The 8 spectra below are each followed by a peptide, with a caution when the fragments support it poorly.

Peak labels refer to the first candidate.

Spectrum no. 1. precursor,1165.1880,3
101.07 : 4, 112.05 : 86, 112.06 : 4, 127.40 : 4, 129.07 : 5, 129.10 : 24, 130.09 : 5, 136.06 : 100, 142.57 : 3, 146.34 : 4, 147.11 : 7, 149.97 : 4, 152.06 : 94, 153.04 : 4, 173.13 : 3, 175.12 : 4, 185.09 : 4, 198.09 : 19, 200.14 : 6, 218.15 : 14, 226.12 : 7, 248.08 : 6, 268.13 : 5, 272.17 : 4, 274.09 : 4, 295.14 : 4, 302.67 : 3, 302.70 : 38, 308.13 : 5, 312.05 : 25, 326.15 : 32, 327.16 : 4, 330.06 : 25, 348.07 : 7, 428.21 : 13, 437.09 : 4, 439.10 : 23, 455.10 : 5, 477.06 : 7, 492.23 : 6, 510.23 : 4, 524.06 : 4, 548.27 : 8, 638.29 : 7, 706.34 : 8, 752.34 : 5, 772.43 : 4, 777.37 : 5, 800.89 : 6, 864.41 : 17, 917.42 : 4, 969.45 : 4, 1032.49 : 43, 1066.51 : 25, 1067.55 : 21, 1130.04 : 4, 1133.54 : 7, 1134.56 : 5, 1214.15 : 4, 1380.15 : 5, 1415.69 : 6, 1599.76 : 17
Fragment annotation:
1032.49 y11
326.15 b4-H3PO4
129.10 y1-H2O
864.41 y9
1599.76 y17
218.15 y2
428.21 internal-KDPS
706.34 y7
548.27 y5
147.11 y1
638.29 b7-H3PO4
1133.54 y12
1415.69 y15
200.14 y2-H2O
130.09 y1-NH3
752.34 b8-H3PO4
777.37 y8
129.07 b2
101.07 a2
917.42 y10-H2O
510.23 b6-H3PO4
First choice: GANT[Phospho]PSQNGAAADSASVAKDPSGPQTPASASASNEAK picked at isotope +1
Estimated confidence: tentative
Alternative assignments: GANTPSQNGAAADS[Phospho]ASVAKDPSGPQTPASASASNEAK picked at isotope +1 [speculative]; GANTPSQNGAAADSAS[Phospho]VAKDPSGPQTPASASASNEAK picked at isotope +1 [speculative]; GANTPS[Phospho]QNGAAADSASVAKDPSGPQTPASASASNEAK picked at isotope +1 [speculative]
Neutral mass: 3492.542 Da (M+1 peak)

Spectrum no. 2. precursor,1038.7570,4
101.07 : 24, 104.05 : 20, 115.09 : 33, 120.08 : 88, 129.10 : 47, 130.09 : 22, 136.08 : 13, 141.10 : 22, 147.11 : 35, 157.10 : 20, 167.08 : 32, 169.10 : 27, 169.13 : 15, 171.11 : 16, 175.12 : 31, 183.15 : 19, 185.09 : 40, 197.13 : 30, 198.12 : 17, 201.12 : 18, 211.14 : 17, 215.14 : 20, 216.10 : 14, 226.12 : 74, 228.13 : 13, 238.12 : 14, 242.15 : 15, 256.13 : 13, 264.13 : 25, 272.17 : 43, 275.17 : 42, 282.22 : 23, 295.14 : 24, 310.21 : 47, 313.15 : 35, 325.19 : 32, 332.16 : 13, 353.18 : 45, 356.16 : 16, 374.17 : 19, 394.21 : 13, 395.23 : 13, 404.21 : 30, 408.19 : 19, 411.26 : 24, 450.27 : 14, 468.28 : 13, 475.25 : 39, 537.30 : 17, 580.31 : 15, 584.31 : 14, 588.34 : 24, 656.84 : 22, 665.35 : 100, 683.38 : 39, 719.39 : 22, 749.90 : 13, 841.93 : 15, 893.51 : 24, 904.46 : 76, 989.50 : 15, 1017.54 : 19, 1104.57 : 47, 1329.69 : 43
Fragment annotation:
665.35 y13++
120.08 Imm-F
904.46 y9
226.12 internal-QP
1104.57 y11
129.10 y1-H2O
310.21 b3-H3PO4
353.18 internal-PSPA
1329.69 y13
275.17 y3
185.09 internal-PS
683.38 b7-H3PO4
475.25 y5
147.11 y1
313.15 internal-SQP
325.19 internal-PLN
167.08 internal-PS-H2O
404.21 y4
197.13 b2-H3PO4
169.10 internal-PA
101.07 Imm-Q
295.14 internal-SQP-H2O
411.26 b4-H3PO4
588.34 y6
893.51 b9-H3PO4
656.84 y13-NH3++
130.09 y1-NH3
141.10 internal-PA-CO
104.05 Imm-M
157.10 internal-PS-CO
215.14 internal-IT
374.17 internal-TGSQ
408.19 b3
183.15 internal-PL-CO
1017.54 y10
201.12 y2-NH3
198.12 internal-QP-CO
211.14 internal-PL
171.11 internal-LG
580.31 internal-PSPLNA
238.12 internal-SPA-H2O
216.10 internal-SQ
332.16 internal-FPS
228.13 internal-LN
256.13 internal-SPA
468.28 b5-H3PO4
395.23 internal-PLPS
394.21 internal-PAPQ
First choice: T[Phospho]LITGSQPLPSPLNASFNQGSMFPSPAPQSLGQMLAEGAK picked at isotope +2
Estimated confidence: tentative
Alternative assignments: TLIT[Phospho]GSQPLPSPLNASFNQGSMFPSPAPQSLGQMLAEGAK picked at isotope +2 [speculative]; TLITGSQPLPS[Phospho]PLNASFNQGSMFPSPAPQSLGQMLAEGAK picked at isotope +2 [speculative]; TLITGS[Phospho]QPLPSPLNASFNQGSMFPSPAPQSLGQMLAEGAK picked at isotope +2 [speculative]
Neutral mass: 4150.999 Da (M+2 peak)

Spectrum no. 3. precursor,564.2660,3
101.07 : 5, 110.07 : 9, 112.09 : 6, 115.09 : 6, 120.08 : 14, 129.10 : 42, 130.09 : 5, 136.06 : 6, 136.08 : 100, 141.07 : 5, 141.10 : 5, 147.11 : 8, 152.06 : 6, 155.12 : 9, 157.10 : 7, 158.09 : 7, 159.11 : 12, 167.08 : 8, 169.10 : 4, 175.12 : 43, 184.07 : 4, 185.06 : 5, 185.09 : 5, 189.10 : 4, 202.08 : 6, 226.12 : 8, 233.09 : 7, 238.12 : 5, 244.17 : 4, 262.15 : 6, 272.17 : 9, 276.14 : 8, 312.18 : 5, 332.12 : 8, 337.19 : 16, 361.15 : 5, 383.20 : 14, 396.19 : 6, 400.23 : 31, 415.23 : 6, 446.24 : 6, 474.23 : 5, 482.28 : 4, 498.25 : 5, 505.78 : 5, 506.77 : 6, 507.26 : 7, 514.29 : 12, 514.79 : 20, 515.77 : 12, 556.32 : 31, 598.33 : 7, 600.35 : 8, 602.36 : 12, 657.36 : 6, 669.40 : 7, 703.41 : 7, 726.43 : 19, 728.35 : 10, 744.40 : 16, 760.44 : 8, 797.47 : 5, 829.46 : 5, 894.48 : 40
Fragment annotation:
175.12 y1
744.40 b7
120.08 Imm-F
158.09 y1-NH3
446.24 b8++
112.09 Imm-R-NH3
498.25 y7-H3PO4++
141.07 b2-H2O
101.07 Imm-Q
First choice: TGGPRKFFEQT[Phospho]WR picked at isotope +1
Estimated confidence: speculative
Alternative assignments: T[Phospho]GGPRKFFEQTWR picked at isotope +1 [speculative]
Neutral mass: 1689.776 Da (M+1 peak)

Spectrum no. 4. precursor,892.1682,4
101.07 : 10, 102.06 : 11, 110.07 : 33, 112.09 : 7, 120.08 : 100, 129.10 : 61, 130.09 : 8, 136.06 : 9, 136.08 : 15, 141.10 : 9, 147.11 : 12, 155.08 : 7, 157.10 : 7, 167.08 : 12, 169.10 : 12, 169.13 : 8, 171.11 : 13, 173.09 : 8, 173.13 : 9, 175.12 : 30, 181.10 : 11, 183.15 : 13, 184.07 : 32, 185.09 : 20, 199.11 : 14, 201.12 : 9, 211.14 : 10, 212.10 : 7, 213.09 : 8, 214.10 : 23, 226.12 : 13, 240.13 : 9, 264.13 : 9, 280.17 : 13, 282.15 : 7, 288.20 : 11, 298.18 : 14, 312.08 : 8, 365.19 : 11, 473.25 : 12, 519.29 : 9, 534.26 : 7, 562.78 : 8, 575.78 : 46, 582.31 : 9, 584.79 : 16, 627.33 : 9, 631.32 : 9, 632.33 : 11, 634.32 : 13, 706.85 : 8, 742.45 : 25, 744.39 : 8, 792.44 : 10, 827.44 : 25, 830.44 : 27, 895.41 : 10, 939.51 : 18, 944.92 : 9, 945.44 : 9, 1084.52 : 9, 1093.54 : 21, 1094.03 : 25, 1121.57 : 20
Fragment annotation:
120.08 Imm-F
575.78 b11-H2O++
110.07 Imm-H
175.12 y1
830.44 b16-H2O++
827.44 y8
1093.54 y21-H3PO4++
584.79 b11++
298.18 internal-IPS
280.17 internal-IPS-H2O
473.25 y4
632.33 b12-H2O++
102.06 Imm-E
895.41 y17-H3PO4++
631.32 y6
706.85 y14-H3PO4++
112.09 Imm-R-NH3
534.26 b10++
First choice: KLNIDDSHSGTIPSIVFDDSEGRSS[Phospho]PVGTPNSR picked at isotope +1
Estimated confidence: tentative
Alternative assignments: KLNIDDSHSGTIPSIVFDDS[Phospho]EGRSSPVGTPNSR picked at isotope +1 [speculative]; KLNIDDSHSGTIPSIVFDDSEGRS[Phospho]SPVGTPNSR picked at isotope +1 [speculative]
Neutral mass: 3564.644 Da (M+1 peak)

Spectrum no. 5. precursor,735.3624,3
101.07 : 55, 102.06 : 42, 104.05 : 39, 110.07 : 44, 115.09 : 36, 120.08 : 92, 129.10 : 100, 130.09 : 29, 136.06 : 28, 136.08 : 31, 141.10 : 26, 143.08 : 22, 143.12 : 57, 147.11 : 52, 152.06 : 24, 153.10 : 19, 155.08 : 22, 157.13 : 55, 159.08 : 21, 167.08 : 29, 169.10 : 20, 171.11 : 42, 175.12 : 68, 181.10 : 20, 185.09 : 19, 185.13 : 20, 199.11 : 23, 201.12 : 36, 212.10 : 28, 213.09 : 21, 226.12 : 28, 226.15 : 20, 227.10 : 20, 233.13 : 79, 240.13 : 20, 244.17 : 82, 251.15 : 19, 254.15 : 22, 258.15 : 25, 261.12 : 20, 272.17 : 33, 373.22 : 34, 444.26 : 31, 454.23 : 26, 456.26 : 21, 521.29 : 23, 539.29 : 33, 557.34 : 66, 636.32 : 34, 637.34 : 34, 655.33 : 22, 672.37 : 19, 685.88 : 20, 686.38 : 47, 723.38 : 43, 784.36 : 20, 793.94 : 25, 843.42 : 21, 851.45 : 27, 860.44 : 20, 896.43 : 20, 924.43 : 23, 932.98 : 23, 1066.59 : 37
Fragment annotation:
175.12 y1
557.34 y5
1066.59 y10
115.09 a2
136.08 Imm-Y
444.26 y4
851.45 y16-H3PO4++
793.94 y15-H3PO4++
932.98 y17-H3PO4++
143.08 b2
240.13 b3
672.37 y6
First choice: AAPYDTRPPS[Phospho]PPTVDIPATR picked at isotope +2
Estimated confidence: fair
Alternative assignments: AAPYDT[Phospho]RPPSPPTVDIPATR picked at isotope +2 [speculative]
Neutral mass: 2203.065 Da (M+2 peak)

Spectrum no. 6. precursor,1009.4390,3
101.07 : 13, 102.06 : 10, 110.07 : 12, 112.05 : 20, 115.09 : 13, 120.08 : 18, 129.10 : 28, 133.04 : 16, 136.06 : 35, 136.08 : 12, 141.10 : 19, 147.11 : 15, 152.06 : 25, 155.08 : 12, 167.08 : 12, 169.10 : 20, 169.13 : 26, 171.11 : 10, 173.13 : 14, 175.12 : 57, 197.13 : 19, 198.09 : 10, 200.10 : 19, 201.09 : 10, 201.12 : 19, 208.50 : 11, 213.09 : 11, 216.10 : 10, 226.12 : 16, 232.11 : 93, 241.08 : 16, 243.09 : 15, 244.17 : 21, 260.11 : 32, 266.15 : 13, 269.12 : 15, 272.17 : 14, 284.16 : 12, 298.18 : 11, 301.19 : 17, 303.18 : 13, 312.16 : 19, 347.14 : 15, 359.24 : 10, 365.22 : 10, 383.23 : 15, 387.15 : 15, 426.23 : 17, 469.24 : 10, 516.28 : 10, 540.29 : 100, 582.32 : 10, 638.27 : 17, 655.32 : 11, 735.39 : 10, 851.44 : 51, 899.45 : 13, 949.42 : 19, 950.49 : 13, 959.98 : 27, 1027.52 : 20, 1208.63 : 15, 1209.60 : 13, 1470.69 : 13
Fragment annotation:
232.11 a2
175.12 y1
260.11 b2
1027.52 y10
133.04 a1
347.14 b3
899.45 y8
1470.69 y14
101.07 Imm-Q
110.07 Imm-H
298.18 internal-PVT
359.24 y3
216.10 internal-GAS
102.06 Imm-E
198.09 internal-GAS-H2O
First choice: C[Carbamidomethyl]VSETAQS[Phospho]PVTGASTPMSQGASANMHALR
Estimated confidence: speculative
Alternative assignments: C[Carbamidomethyl]VSETAQSPVTGAST[Phospho]PMSQGASANMHALR [speculative]; C[Carbamidomethyl]VSETAQSPVTGAS[Phospho]TPMSQGASANMHALR [speculative]; C[Carbamidomethyl]VSET[Phospho]AQSPVTGASTPMSQGASANMHALR [speculative]
Neutral mass: 3025.295 Da

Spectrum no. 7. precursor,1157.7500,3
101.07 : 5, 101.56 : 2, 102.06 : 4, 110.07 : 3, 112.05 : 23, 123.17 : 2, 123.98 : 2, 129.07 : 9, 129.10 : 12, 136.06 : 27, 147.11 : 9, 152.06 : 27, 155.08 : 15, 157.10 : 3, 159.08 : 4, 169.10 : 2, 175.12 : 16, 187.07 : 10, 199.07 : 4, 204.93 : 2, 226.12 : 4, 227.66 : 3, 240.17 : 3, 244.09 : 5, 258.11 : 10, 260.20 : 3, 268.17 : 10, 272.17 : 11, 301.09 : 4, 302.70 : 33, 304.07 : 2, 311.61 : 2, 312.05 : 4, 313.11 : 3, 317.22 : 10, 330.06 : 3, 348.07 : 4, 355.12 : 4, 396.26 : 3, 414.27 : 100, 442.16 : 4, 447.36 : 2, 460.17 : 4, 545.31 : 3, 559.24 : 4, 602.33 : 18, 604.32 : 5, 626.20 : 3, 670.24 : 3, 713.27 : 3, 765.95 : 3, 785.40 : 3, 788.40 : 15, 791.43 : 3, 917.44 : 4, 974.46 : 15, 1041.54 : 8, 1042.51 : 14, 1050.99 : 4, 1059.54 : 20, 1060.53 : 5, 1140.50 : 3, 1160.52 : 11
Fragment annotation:
414.27 y4
602.33 y6
788.40 y8
155.08 internal-PG
974.46 y10
129.10 y1-H2O
1160.52 y12
268.17 internal-PGL
258.11 b3
317.22 y3
187.07 internal-GE
129.07 b2
147.11 y1
101.07 a2
244.09 internal-EGG
442.16 b5-H2O
102.06 Imm-E
917.44 y9
460.17 b5
559.24 b6
159.08 internal-GE-CO
545.31 y5
157.10 internal-VG
713.27 b8-NH3
260.20 y2
396.26 y4-H2O
First choice: GAESDVGNGEAS[Phospho]GDGEEGGSS[Phospho]DGEGEGEGEGMPGLK picked at isotope +1
Estimated confidence: speculative
Alternative assignments: GAESDVGNGEAS[Phospho]GDGEEGGS[Phospho]SDGEGEGEGEGMPGLK picked at isotope +1 [speculative]; GAESDVGNGEASGDGEEGGS[Phospho]S[Phospho]DGEGEGEGEGMPGLK picked at isotope +1 [speculative]; GAESDVGN[Deamidated]GEAS[Phospho]GDGEEGGS[Phospho]SDGEGEGEGEGMPGLK [speculative]
Neutral mass: 3470.228 Da (M+1 peak)

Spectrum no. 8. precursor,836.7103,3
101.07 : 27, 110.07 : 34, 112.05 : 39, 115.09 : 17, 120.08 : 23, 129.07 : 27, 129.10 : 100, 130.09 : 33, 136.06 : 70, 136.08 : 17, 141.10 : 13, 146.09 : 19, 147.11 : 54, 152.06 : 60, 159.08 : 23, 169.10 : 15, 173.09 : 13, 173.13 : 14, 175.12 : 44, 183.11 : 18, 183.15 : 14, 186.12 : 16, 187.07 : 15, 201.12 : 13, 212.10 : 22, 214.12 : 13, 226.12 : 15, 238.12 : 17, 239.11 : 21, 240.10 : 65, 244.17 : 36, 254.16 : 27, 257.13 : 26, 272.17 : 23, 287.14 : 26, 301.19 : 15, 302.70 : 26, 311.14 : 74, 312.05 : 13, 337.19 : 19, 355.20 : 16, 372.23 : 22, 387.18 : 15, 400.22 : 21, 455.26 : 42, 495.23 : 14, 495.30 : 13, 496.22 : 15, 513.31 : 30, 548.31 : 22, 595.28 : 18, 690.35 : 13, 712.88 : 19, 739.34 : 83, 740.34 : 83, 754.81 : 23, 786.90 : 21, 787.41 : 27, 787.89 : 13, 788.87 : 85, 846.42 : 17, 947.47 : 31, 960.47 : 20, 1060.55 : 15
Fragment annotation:
129.10 y1-H2O
311.14 b3-NH3
240.10 b2-NH3
147.11 y1
130.09 y1-NH3
101.07 a1
257.13 b2
548.31 y5
239.11 b2-H2O
960.47 y9-H3PO4
595.28 b6-NH3
355.20 internal-PASV
496.22 b5-NH3
495.23 b5-H2O
First choice: QQAANVTSS[Phospho]PASVKS[Phospho]DLDSNSIK picked at isotope +1
Estimated confidence: speculative
Alternative assignments: QQAANVTSSPAS[Phospho]VKS[Phospho]DLDSNSIK picked at isotope +1 [speculative]; QQAANVTS[Phospho]SPASVKS[Phospho]DLDSNSIK picked at isotope +1 [speculative]; QQAANVT[Phospho]SSPASVKS[Phospho]DLDSNSIK picked at isotope +1 [speculative]
Neutral mass: 2507.109 Da (M+1 peak)

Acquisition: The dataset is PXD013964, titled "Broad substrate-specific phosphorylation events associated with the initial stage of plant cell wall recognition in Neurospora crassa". This sample is of Neurospora crassa origin. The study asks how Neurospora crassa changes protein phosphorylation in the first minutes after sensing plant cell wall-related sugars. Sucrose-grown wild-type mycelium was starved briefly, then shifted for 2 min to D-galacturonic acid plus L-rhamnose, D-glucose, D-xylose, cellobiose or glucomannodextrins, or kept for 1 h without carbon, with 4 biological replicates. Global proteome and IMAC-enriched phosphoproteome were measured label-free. Digestion protease: trypsin. Instrument | Q Exactive.